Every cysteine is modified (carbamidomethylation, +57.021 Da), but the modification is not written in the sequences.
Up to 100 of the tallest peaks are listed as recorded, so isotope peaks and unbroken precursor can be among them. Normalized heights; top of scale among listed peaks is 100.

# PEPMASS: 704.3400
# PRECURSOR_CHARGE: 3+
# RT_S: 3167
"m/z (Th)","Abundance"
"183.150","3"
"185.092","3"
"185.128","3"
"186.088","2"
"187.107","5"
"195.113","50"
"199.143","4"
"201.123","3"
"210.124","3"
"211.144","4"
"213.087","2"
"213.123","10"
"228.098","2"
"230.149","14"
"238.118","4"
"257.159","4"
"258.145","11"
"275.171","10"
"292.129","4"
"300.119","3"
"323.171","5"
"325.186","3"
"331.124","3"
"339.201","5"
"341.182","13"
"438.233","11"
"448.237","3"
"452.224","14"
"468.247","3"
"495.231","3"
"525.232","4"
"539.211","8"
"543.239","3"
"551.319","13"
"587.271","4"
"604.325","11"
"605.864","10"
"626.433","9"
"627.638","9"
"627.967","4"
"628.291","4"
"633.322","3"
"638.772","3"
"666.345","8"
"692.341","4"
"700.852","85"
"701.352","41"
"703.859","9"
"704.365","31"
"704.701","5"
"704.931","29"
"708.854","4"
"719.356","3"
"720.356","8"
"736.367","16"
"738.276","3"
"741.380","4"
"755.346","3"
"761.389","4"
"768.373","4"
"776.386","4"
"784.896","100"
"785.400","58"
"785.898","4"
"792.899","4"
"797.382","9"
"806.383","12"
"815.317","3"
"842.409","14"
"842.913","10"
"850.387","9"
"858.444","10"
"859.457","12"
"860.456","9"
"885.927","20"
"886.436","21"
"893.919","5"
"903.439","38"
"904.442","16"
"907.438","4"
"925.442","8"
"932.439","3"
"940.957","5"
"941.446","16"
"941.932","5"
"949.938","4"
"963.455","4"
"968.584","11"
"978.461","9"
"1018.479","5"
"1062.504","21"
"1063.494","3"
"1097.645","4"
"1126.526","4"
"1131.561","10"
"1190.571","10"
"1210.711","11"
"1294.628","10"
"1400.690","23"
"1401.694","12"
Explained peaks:
275.171	y2+ +QK
438.233	y3+ +Y
551.319	y4+ +I
666.345	y5+ +D
797.382	y6+ +M
925.442	y7+ +Q
1062.504	y8+ +H
1190.571	y9+ +Q
1400.690	y11+ +PL
700.852	y11++
736.367	y12++ +A
784.896	y13++ +P
842.409	y14++ +D
885.927	y15++ +S
978.461	y17++ +GQ
213.123	b2+ +[Acetyl]-LG
341.182	b3+ +Q
543.239	b5+ +SD
257.159	y2-H2O+
258.145	y2-NH3+
907.438	y7-H2O+
587.271	y9-NH3++
692.341	y11-NH3++
776.386	y13-NH3++
940.957	y16-H2O++
941.446	y16-NH3++
195.113	b2-H2O+
323.171	b3-H2O+
525.232	b5-H2O+
185.128	a2+
183.150	int(PL-CO)
185.092	int(DP-CO)
186.088	int(GQ)
211.144	int(PL)
213.087	int(DP)
292.129	int(YQ)
300.119	int(SDP)
331.124	int(QSD)
339.201	int(PLQ)
701.352	y11++ iso1
785.400	y13++ iso1
785.898	y13++ iso2
842.913	y14++ iso1
886.436	y15++ iso1
1401.694	y11+ iso1
Leading candidate: [Acetyl]-LGQSDPAPLQHQMDIYQK - good
PTMs: acetylation on the N-terminus | Molecular formula: C92H143N25O30S | Precursor mass error: -8.1 ppm | Intensity explained: 62% | From protein: Transketolase (TKT, P29401) | Protein positions: 187-204 | Taxon: Homo sapiens

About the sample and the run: The sample was sourced from Homo sapiens. Conditions of this sample: material: exosomes (extracellular vesicles) from AML blasts; clinical group: acute myeloid leukemia; method: LC-MS/MS, Q Exactive. Peptides were produced with trypsin as the protease. Fragmentation = HCD.